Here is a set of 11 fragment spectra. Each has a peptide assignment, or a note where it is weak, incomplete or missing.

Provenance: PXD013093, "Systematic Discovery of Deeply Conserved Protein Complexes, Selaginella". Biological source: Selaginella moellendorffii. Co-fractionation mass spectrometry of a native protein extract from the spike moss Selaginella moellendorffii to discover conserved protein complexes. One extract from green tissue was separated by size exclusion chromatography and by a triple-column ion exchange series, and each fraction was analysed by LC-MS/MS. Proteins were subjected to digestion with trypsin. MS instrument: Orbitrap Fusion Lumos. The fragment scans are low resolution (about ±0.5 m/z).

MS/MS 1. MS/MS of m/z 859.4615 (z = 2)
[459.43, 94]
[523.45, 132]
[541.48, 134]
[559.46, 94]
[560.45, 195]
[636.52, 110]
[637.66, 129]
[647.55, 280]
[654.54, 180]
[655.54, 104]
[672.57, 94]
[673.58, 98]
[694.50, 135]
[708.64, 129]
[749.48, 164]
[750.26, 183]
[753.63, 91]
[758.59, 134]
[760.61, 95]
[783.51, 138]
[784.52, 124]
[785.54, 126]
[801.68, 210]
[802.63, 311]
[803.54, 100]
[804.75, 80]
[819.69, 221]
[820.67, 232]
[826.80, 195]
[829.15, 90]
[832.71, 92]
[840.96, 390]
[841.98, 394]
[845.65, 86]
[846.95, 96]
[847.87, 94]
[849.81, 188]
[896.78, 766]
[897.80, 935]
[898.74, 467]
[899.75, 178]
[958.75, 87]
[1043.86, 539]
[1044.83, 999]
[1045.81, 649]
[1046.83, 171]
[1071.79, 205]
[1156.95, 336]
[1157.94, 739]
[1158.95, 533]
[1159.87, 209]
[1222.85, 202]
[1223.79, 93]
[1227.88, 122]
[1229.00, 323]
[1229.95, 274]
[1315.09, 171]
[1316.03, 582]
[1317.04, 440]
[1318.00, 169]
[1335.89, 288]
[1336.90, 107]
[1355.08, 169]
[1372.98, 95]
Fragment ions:
459.43  y4
560.45  y5 +T
647.55  y6 +S
760.61  y7 +L
1222.85  y10 +DW(diox)E
1335.89  y11 +L
753.63  y13++ +AV
958.75  b8
1071.79  b9 +L
1372.98  b12 +STL
1223.79  y10 isotope
1336.90  y11 isotope
Possible peptides:
#1 VLAVLDW(diox)ELSTLGNR [toss-up]

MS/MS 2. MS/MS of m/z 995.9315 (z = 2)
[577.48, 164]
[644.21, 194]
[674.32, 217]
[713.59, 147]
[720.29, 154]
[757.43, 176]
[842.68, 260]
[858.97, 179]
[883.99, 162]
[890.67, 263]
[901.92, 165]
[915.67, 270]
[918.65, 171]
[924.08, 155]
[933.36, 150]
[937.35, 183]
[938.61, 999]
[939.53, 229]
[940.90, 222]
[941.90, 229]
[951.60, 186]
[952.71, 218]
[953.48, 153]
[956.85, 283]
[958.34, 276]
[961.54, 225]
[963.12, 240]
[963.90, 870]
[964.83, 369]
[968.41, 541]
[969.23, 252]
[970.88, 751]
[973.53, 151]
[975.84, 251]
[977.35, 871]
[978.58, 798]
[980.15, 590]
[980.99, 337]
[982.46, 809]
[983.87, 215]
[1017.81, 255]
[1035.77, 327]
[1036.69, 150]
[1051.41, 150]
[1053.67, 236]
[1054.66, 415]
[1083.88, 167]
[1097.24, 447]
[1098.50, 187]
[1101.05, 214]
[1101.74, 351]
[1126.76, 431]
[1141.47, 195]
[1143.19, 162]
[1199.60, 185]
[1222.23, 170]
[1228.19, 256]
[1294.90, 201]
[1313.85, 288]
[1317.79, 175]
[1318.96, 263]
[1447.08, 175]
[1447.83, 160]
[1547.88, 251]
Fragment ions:
577.48  y6
938.61  y9 +PYT
1101.74  y10 +Y
1317.79  y12 +TD
1547.88  y14 +TE
924.08  y17++ +GLE
952.71  y18++ +G
674.32  b7
890.67  b9 +TD
1053.67  b10 +Y
1313.85  b12 +PY
757.43  b8-H2O
939.53  y9 isotope
Possible peptides:
#1 SGGLETETDYPYTGNSN(deam)GK [likely]
#2 SGGLETETDYPYTGN(deam)SNGK [long shot]
Same sequence; the site is what is uncertain.

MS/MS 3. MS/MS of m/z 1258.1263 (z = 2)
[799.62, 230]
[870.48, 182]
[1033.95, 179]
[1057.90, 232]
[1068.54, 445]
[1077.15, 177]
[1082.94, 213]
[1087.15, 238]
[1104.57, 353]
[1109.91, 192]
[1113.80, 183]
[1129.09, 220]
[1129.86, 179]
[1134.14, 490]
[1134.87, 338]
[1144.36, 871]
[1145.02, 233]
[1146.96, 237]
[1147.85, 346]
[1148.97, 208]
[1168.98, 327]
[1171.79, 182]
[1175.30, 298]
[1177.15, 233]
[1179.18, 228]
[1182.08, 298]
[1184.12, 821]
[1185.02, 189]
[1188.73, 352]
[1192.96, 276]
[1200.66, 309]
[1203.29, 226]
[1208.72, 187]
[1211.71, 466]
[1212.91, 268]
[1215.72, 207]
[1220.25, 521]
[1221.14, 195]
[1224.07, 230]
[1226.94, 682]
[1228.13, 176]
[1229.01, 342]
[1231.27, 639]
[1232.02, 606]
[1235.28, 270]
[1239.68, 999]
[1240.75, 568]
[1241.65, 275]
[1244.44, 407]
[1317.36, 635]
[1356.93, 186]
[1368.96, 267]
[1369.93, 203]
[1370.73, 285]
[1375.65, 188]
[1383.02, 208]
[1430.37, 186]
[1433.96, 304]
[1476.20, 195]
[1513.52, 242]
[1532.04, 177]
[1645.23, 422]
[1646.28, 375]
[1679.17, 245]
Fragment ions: no assignments
Possible peptides: not identified

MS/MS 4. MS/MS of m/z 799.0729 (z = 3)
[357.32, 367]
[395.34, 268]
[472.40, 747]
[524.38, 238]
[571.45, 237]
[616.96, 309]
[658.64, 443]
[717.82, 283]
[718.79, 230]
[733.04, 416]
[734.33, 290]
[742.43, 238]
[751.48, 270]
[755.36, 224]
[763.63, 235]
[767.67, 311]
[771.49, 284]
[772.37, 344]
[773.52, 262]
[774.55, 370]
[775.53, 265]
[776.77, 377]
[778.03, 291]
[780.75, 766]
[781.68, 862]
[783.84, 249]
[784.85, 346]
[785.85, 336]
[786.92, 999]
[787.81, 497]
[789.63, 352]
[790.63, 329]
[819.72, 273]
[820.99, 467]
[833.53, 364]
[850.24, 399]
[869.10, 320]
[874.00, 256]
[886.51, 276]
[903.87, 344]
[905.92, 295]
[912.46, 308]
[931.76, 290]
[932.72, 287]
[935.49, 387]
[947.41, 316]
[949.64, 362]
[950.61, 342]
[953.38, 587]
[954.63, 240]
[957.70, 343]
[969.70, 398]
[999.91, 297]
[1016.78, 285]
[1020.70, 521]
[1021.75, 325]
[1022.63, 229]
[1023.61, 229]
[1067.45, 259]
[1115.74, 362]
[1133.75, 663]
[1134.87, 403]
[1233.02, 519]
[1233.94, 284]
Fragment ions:
357.32  y3 +PIK
472.40  y4 +D
571.45  y5 +V
658.64  y6 +S
771.49  y7 +L
524.38  y9++ +EM(ox)
751.48  b6
949.64  b8 +VV
1020.70  b9 +A
616.96  b11++ +LV
869.10  b15++
912.46  b16++ +S
953.38  b17-H2O++
1021.75  b9 isotope
Possible peptides:
#1 EETVEYVVALVDEM(ox)LSVDPIK at M+1 [near certain]
Chemical formula: C106H172N22O38S
Calculated mass: 2393.1924 Da
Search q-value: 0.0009

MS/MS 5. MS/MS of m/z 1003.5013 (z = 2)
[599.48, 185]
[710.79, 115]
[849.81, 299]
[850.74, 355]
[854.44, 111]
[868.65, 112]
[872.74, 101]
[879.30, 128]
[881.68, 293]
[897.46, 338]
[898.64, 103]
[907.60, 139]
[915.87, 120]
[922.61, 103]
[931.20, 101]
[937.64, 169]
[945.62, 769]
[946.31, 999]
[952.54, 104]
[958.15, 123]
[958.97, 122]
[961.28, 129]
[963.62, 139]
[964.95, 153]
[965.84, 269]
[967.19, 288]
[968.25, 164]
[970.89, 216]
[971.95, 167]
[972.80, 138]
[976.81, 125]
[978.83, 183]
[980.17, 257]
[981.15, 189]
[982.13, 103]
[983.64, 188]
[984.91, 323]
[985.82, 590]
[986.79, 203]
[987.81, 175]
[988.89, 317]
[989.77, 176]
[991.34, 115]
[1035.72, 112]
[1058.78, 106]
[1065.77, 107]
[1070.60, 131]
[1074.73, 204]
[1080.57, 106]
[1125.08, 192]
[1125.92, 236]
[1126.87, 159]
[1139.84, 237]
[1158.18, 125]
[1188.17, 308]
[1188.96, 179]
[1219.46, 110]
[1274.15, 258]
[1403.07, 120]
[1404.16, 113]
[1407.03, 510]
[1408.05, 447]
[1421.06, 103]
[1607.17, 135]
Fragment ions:
1125.92  y9
1407.03  y12 +PLA
1607.17  y14 +EA
945.62  y17++ +PSV
599.48  b6
897.46  y7 or y16++
1126.87  y9 isotope
1408.05  y12 isotope
Possible peptides:
#1 DPSVEAPLALDEQHQEVK at M+1 [long shot]
#2 YYTTSGSTSSVTRNLGGVR [long shot]
More than one sequence is compatible with the scan.

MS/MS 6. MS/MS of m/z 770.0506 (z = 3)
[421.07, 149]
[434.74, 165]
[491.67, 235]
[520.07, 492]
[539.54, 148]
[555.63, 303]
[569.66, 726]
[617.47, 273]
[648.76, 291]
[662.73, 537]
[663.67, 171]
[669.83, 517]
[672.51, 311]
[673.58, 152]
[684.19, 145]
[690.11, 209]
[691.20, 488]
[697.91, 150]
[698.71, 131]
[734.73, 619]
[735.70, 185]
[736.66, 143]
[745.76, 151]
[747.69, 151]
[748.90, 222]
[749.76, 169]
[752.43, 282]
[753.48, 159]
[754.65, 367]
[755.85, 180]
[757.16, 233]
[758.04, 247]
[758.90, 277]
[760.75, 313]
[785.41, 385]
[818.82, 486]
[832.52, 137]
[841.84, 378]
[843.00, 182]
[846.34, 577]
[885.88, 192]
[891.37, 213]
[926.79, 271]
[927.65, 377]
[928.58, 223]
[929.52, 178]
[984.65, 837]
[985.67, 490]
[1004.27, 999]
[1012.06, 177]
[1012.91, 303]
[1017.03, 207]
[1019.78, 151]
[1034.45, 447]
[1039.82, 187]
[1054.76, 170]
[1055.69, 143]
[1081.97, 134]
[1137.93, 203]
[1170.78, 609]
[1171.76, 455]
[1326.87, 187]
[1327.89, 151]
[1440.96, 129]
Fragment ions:
617.47  y5
927.65  y7 +YF
984.65  y8 +G
1170.78  y9 +W
1326.87  y11 +GV
818.82  y14++ +PVL
1012.06  y17++ +HIH
672.51  b5
491.67  b8++ +PVL
520.07  b9++ +G
1137.93  b10 +V
569.66  b10++
662.73  b11++ +W
691.20  b12++ +G
846.34  b14++ +YF
885.88  b15-H2O++
673.58  b5 isotope
928.58  y7 isotope
985.67  y8 isotope
1171.76  y9 isotope
1327.89  y11 isotope
Possible peptides:
#1 HFHIHPVLGVWGYFPDEEK at M+1 [near certain]
Chemical formula: C112H151N27O27
Calculated mass: 2306.1273 Da
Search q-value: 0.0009

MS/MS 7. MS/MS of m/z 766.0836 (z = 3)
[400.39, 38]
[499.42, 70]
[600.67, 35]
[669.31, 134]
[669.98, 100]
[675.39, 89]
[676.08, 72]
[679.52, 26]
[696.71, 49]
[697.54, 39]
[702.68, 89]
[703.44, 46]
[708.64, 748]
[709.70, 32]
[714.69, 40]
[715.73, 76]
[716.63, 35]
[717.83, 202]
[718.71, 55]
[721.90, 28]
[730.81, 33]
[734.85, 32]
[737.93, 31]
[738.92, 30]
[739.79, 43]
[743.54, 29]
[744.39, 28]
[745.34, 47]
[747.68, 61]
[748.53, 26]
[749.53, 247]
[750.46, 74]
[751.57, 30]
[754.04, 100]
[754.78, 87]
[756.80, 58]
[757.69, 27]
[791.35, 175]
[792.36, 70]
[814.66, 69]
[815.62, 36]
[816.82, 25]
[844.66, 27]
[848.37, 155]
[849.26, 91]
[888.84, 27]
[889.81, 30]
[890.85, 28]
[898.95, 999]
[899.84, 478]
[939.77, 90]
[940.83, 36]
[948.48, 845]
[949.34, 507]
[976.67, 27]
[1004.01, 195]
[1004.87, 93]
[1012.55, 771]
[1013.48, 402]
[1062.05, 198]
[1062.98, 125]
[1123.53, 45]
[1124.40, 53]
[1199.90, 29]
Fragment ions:
848.37  y14++
898.95  y15++ +T
948.48  y16++ +V
1012.55  y17++ +Q
675.39  y17+++
1062.05  y18++ +V
708.64  y18+++
400.39  b4
499.42  b5 +V
939.77  y16-H2O++
669.31  y11++ or b12-H2O++
717.83  y12++ or b13-H2O++
791.35  y13++ or b14++
1004.01  y17-NH3++ or y17-H2O++
Possible peptides:
#1 TAVQVTNFPHPYPQLVN(deam)LQK at M+1 [toss-up]
#2 TAVQVTN(deam)FPHPYPQLVNLQK at M+1 [long shot]
#3 TAVQVTNFPHPYPQLVNLQ(deam)K at M+1 [long shot]
#4 TAVQVTNFPHPYPQ(deam)LVNLQK at M+1 [long shot]

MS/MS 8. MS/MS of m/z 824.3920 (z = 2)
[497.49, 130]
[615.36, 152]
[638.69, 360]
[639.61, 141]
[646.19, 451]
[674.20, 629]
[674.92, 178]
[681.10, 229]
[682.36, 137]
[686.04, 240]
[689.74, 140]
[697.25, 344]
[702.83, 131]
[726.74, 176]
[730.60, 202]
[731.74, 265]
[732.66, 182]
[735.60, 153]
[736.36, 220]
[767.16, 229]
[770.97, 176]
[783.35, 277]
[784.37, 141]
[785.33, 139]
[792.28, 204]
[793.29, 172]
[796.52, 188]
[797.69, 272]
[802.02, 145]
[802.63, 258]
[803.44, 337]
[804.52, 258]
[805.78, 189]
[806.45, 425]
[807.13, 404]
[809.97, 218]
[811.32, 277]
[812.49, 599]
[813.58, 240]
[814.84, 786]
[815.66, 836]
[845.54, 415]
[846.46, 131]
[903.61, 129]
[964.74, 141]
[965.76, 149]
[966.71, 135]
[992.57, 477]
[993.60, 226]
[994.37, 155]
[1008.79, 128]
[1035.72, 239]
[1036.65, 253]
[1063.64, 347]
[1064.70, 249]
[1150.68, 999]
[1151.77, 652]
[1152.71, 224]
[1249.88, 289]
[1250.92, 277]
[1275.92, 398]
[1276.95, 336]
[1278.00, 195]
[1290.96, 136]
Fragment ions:
615.36  y5
845.54  y7 +DD
992.57  y8 +F
1063.64  y9 +A
1150.68  y10 +S
497.49  b5
802.63  b8 +SAF
814.84  prec-H2O++
846.46  y7 isotope
993.60  y8 isotope
1064.70  y9 isotope
1151.77  y10 isotope
Possible peptides:
#1 LGVQVSAFDDDTHSR at M+1 [near certain]
Chemical formula: C69H107N21O26
Calculated mass: 1645.7696 Da
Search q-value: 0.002

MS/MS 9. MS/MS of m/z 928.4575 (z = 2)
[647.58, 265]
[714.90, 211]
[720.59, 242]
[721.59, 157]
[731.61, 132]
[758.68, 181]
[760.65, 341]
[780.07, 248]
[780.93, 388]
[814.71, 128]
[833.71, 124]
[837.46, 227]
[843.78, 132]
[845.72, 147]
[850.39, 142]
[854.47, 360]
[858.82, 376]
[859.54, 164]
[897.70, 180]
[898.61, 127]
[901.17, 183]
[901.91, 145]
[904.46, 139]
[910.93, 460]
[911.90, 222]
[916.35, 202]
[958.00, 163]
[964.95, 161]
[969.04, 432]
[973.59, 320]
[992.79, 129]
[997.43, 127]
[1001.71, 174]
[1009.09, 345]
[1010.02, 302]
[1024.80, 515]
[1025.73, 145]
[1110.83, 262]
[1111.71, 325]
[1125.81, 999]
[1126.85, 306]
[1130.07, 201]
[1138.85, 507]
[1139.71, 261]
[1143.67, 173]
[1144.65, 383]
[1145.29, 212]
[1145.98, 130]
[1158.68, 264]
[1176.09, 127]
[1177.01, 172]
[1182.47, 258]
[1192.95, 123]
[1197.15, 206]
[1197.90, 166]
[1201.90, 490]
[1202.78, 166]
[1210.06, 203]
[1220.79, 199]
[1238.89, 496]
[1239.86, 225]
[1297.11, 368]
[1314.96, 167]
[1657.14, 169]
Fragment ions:
647.58  y5
760.65  y6 +L
1024.80  y8 +TY
1125.81  y9 +T
1238.89  y10 +L
1657.14  y13 +SW(diox)L
731.61  b6
1220.79  y10-H2O
814.71  b7-H2O
1025.73  y8 isotope
1126.85  y9 isotope
1239.86  y10 isotope
Possible peptides:
#1 AQSW(diox)LLTTYLDEDLR [long shot]

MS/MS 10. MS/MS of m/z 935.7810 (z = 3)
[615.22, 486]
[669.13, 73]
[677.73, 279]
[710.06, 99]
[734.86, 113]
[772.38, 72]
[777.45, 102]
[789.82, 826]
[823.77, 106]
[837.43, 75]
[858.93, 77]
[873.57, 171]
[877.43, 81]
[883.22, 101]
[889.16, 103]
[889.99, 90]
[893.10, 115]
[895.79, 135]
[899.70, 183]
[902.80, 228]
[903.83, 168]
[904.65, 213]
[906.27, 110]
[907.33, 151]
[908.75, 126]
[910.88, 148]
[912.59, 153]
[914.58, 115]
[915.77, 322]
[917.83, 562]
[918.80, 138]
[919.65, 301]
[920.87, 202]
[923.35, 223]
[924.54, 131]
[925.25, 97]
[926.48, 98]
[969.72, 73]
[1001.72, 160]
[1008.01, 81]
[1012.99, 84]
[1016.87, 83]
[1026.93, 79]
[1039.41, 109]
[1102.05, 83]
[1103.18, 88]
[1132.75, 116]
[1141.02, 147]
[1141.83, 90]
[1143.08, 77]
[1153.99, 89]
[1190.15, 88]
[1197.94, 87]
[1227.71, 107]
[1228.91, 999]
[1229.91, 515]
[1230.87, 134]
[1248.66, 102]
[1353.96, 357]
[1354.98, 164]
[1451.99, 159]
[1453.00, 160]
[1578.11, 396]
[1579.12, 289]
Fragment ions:
915.77  y7
1143.08  y9 +NL
1353.96  y11 +PN
677.73  y11++
902.80  y15++
873.57  b9
1001.72  b10 +Q
1451.99  b14
889.16  b17++ +PNN
1141.02  b21++
1197.94  b22++ +N
1354.98  y11 isotope
1453.00  b14 isotope
Possible peptides:
#1 RNGNSSASVQFSSEPNNLYNLNTYK at M+1 [toss-up]

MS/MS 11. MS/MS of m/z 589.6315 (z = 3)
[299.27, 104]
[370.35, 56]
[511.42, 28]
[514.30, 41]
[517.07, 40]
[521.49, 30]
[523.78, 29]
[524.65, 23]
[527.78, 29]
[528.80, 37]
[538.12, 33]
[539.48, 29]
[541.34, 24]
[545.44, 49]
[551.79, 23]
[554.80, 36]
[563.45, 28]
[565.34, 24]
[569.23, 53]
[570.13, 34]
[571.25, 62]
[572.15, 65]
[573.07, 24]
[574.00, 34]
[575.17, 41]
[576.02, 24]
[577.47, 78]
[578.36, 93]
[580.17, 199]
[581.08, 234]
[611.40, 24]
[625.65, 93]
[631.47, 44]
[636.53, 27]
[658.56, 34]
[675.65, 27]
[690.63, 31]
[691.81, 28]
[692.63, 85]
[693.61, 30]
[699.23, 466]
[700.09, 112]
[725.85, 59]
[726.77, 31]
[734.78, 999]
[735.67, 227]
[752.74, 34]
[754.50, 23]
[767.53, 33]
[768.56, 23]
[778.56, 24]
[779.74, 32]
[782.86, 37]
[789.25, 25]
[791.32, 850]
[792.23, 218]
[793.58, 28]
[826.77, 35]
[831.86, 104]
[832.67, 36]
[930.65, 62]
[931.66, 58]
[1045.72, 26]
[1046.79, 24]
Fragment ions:
545.44  y4
692.63  y5 +F
539.48  y8++ +HTF
625.65  y10++ +AT
699.23  y11++ +F
734.78  y12++ +A
791.32  y13++ +L
299.27  b3 +NAL
370.35  b4 +A
581.08  y9-H2O++
693.61  y5 isotope
Possible peptides:
#1 NALAFATHTFFQQNR at M+1 [near certain]
Chemical formula: C80H116N24O22
Calculated mass: 1764.8696 Da
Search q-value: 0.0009